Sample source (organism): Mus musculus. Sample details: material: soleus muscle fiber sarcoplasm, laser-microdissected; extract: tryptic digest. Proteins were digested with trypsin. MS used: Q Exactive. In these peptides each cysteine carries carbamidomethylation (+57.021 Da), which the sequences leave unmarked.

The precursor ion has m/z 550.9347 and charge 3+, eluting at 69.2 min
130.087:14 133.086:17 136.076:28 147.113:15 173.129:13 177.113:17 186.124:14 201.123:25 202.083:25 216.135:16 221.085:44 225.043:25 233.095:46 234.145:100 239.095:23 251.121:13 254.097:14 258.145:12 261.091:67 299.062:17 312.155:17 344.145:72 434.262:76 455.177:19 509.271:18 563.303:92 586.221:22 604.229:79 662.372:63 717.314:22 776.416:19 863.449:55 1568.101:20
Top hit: MEIDDLASNVETVSK [99%]
Modifications: none
Chemical formula: C68H115N17O28S
Calculated mass: 1649.7818 Da
Precursor error: +0.3 ppm
Explained intensity: 73%
Bonds covered: 10 of 14
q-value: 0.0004
Protein's organism: Mus musculus
Neutral mass: 1649.782 Da
Order not fixed by the main ion series: M1-E2, I3-D5, T12-V13
Annotation: 234.145 y_2, 563.303 y_5, 604.229 b_5, 434.262 y_4, 344.145 internal-IDD, 261.091 b_2, 662.372 y_6, 863.449 y_8, 233.095 a_2, 201.123 internal-TV, 202.083 internal-SN, 586.221 b_5-H2O, 717.314 b_6, 776.416 y_7, 216.135 y_2-H2O, 147.113 y_1, 130.087 y_1-NH3, 173.129 internal-TV-CO